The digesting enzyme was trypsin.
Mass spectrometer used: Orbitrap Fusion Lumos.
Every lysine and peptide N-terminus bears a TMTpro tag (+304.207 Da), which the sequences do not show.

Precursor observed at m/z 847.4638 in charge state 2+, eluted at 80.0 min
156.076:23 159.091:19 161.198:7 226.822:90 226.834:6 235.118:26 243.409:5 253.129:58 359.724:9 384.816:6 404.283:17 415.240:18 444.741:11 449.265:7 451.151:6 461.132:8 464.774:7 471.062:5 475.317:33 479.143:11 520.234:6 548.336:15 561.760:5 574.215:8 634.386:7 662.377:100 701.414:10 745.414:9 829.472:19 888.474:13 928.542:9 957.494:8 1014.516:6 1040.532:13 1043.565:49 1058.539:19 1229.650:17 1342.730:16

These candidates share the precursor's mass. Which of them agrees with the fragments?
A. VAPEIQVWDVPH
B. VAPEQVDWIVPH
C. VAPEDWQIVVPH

VAPEQVDWIVPH, choice B. Matching b and y ions: 6 for A, 10 for B and 6 for C.

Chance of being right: 0.99
Labelled peaks:
* 156.076 = y1
* 159.091 = imm. W
* 235.118 = y2-H2O
* 253.129 = y2
* 404.283 = b1
* 475.317 = b2
* 701.414 = b4
* 829.472 = b5
* 928.542 = b6
* 1043.565 = b7
* 1229.650 = b8
* 1342.730 = b9